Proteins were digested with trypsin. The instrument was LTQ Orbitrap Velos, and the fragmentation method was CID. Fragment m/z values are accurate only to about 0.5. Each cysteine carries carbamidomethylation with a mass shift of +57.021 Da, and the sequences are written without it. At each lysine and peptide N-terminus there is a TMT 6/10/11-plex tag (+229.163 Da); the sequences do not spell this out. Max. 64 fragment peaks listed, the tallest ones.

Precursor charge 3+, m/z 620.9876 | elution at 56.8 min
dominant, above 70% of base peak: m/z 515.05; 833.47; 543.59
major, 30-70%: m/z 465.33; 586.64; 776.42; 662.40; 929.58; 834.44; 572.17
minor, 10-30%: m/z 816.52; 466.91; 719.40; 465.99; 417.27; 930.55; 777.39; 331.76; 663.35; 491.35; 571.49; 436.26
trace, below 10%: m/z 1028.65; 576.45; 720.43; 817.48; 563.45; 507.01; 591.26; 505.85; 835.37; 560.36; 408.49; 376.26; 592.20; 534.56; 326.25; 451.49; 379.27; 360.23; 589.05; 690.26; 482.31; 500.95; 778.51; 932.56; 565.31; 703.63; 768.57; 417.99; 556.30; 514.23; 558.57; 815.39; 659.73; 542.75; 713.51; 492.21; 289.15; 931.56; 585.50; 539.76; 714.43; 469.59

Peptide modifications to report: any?
Negative.

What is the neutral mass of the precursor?
(m/z − 1.00728) × 3 = 1859.941 Da.

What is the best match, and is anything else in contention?
CTLPDLVGGGPEFNR, probability 0.99

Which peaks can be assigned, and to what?
y2	289.15
y5²⁺	331.76
y6²⁺	360.23
y8²⁺	417.27
y3	436.26
b6²⁺	465.33
y9²⁺	466.91
b2	491.35
b2 isotope	492.21
b7-H2O²⁺	505.85
b7²⁺	515.05
b8²⁺	543.59
y4	565.31
b9²⁺	572.17
a3	576.45
y5	662.40
y5 isotope	663.35
b12²⁺	713.51
y6	719.40
y6 isotope	720.43
y7	776.42
y7 isotope	777.39
b5	816.52
b5 isotope	817.48
y8	833.47
y8 isotope	834.44
b6	929.58
b6 isotope	930.55
y9	932.56
b7	1028.65

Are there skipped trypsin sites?
The peptide contains none.

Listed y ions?
y2, y3, y4, y5, y6, y7, y8 and y9.